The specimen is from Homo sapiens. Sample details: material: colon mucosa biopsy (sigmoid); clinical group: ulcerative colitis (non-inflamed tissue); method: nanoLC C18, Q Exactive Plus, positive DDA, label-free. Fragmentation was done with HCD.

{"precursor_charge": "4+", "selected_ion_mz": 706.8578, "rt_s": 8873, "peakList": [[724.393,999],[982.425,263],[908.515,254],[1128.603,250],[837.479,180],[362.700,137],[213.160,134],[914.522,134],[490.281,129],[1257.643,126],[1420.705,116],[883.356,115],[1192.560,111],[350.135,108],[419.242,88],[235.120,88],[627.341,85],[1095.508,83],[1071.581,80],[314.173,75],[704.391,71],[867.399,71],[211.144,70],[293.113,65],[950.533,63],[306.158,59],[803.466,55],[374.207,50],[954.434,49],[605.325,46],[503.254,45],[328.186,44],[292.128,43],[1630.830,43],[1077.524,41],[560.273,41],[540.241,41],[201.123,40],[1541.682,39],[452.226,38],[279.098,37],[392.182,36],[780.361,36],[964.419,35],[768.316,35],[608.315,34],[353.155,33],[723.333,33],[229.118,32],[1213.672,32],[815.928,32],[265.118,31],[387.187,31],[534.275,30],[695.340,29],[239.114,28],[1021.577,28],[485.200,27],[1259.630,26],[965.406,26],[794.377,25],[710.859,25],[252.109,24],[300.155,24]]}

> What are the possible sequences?
VLDSGDGVTHNVPIYEGYALPHAIMR
Certainty: 99%

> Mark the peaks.
201.12 is internal VT, 211.14 is internal PI, 213.16 is b2, 229.12 is internal LD, 235.12 is internal PH, 239.11 is internal TH, 252.11 is internal HN, 265.12 is internal YE-CO, 292.13 is internal GYA, 293.11 is internal YE, 306.16 is y2, 314.17 is y5(2+), 328.19 is b3, 350.14 is internal YEG, 353.16 is internal THN, 362.70 is y6(2+), 374.21 is internal PIY, 419.24 is y3, 452.23 is internal VTHN, 490.28 is y4, 503.25 is internal PIYE, 560.27 is internal PIYEG, 627.34 is y5, 710.86 is y12(2+), 723.33 is internal PIYEGY, 724.39 is y6, 815.93 is y14(2+), 837.48 is y7, 908.52 is y8, 1071.58 is y9, 1095.51 is b11, 1128.60 is y10, 1257.64 is y11, 1420.71 is y12, 1630.83 is y14